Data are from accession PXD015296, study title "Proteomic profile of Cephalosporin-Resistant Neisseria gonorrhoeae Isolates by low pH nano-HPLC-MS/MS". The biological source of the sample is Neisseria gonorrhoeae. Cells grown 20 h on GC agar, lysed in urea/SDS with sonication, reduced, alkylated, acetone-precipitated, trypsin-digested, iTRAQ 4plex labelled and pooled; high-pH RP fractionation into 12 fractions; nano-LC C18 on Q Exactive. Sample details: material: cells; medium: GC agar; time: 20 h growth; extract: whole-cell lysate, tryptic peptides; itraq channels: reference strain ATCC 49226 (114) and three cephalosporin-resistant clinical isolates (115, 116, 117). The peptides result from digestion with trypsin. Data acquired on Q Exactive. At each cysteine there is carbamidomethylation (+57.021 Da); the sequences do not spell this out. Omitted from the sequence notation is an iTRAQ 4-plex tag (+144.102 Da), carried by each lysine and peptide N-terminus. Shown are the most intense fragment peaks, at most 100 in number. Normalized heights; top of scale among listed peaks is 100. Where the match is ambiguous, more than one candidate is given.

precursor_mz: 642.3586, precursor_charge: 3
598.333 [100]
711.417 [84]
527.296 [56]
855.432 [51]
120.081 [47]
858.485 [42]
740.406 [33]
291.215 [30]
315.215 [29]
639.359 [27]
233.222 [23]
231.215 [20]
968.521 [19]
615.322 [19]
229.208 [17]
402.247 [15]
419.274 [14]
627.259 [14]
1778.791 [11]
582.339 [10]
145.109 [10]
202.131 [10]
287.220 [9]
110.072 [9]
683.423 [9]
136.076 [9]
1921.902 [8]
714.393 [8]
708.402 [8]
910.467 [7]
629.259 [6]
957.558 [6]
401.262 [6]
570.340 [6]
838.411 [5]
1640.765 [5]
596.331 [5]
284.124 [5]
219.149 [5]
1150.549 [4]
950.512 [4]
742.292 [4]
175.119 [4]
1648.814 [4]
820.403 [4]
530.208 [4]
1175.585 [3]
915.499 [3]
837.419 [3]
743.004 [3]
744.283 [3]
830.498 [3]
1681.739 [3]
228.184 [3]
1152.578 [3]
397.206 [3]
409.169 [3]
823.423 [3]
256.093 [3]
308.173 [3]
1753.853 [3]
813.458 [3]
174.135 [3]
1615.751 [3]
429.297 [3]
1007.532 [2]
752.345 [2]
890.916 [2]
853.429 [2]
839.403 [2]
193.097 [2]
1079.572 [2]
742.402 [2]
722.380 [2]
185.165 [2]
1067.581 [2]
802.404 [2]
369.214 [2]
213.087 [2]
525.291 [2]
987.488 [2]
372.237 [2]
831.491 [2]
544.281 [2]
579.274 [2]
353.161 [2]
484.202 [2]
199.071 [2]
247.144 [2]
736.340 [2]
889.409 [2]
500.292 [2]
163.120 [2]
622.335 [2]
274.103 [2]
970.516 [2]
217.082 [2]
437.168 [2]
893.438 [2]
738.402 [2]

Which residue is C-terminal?
K (lysine).

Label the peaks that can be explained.
* 120.081 = imm F
* 136.076 = imm Y
* 145.109 = whole tag
* 174.135 = a1
* 199.071 = internal DT-H2O
* 202.131 = b1
* 213.087 = internal PD
* 217.082 = internal DT
* 219.149 = internal FV-CO
* 247.144 = internal FV
* 256.093 = internal DTG-H2O
* 274.103 = internal DTG
* 284.124 = internal PDA
* 287.220 = a2
* 291.215 = y1
* 315.215 = b2
* 397.206 = internal LPDA
* 401.262 = y2-H2O
* 402.247 = y2-NH3
* 419.274 = y2
* 437.168 = internal DTGY
* 525.291 = y8-H2O²⁺
* 527.296 = b4
* 544.281 = internal PDAIF
* 570.340 = a5
* 582.339 = y3
* 598.333 = b5
* 622.335 = y4-NH3
* 639.359 = y4
* 683.423 = a6
* 711.417 = b6
* 740.406 = y5
* 837.419 = y6-H2O
* 838.411 = y6-NH3
* 855.432 = y6
* 858.485 = b7
* 950.512 = y7-H2O
* 957.558 = b8
* 968.521 = y7
* 1067.581 = y8

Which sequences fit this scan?
GLPDAIFVIDTGYQK, 99%

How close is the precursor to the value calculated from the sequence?
m/z calculated: 642.3589. Resulting error: -0.5 ppm.